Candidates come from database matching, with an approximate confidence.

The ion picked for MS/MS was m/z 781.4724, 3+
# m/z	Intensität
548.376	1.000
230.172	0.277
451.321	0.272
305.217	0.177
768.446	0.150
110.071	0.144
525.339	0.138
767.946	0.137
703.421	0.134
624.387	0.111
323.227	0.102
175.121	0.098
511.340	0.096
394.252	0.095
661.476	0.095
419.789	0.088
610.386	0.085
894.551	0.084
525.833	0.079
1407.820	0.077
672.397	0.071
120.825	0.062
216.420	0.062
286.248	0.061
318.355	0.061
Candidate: (tmtpro)-K(tmtpro)TPNPTASEFIPK(tmtpro)
Assignment confidence: 0.99
Mods: a TMTpro tag on the N-terminus, a TMTpro tag on K1 and a TMTpro tag on K13; Formula: C89[13C]21H179N19[15N]6O29; Calculated mass: 2341.3827 Da; Error: +5.4 ppm; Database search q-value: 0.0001; Order taken from the database: K1-T2, P3-N4, P5-T6, A7-S8, F10-I11
Labelled peaks: 548.376 is y2; 451.321 is y1; 305.217 is tag ion; 768.446 is b9^2+i; 525.339 is b4^2; 767.946 is b9^2; 703.421 is b8^2; 624.387 is b6^2; 419.789 is b2^2

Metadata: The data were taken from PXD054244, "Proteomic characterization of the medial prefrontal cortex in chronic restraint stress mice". The sample was obtained from Mus musculus. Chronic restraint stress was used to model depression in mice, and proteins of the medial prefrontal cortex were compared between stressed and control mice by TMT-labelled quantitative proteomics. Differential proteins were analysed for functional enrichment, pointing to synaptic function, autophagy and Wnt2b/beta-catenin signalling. Conditions of this sample: material: medial prefrontal cortex. The digestion used trypsin. The instrument was Orbitrap Fusion Lumos.